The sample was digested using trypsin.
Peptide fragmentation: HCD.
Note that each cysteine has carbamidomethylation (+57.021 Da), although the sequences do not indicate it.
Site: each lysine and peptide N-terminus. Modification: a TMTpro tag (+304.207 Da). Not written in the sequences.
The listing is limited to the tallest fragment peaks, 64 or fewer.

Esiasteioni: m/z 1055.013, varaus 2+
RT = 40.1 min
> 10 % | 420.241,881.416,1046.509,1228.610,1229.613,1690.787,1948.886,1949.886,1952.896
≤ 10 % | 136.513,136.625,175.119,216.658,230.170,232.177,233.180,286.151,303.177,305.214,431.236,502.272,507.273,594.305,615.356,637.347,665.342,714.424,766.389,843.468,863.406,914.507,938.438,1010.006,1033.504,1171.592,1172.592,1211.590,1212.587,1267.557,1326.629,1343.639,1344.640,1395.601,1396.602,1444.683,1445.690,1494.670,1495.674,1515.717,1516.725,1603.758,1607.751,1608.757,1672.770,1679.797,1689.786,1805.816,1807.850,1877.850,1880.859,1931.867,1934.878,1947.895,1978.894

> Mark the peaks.
mz,ion
175.119,y1
303.177,y2
431.236,y3
502.272,y4
615.356,y5
714.424,y6
843.468,y7
914.507,y8
1171.592,y10
1228.610,y11
1343.639,y12
1444.683,y13
1515.717,y14
1689.786,y16
420.241,b1
507.273,b2
594.305,b3
665.342,b4
766.389,b5
881.416,b6
938.438,b7
1395.601,b11
1494.670,b12
1607.751,b13
286.151,y2-NH3
1211.590,y11-NH3
1672.770,y16-NH3
863.406,b6-H2O
637.347,a4
1046.509,precursor-NH3 2+
305.214,intact tag
1396.602,b11 M+1
1495.674,b12 M+1

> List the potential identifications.
* DSSATDGPCAEVLAQQR 99%

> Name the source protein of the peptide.
RasGAP-activating-like protein 1 (Rasal1, Q9Z268), residues 759 to 775.

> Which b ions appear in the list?
b1, b2, b3, b4, b5, b6, b7, b11, b12 and b13.